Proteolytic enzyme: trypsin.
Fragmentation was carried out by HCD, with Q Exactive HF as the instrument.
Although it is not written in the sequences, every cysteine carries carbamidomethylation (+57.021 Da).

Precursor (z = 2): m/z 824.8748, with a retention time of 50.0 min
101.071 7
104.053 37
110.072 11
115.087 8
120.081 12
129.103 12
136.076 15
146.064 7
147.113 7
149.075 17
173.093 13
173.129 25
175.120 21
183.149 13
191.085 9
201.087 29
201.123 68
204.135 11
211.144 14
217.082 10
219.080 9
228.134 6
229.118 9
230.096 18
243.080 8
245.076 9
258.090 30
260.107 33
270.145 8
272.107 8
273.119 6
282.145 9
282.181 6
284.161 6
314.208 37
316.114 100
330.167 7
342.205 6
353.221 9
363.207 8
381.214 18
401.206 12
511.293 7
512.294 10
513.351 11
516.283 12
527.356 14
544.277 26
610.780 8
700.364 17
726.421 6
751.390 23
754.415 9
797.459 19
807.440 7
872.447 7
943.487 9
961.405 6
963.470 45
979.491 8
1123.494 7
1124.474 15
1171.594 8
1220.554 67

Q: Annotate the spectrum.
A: 316.11 is b3 | 1220.55 is y10 | 963.47 is y8 | 201.09 is b2 | 751.39 is y6 | 175.12 is y1 | 136.08 is immonium Y | 173.09 is a2 | 610.78 is y10^2 | 1123.49 is y9 | 228.13 is int GGL

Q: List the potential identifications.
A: AEDIPCPDYWGGLR [99%]

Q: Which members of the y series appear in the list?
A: y1, y6, y8, y9 and y10.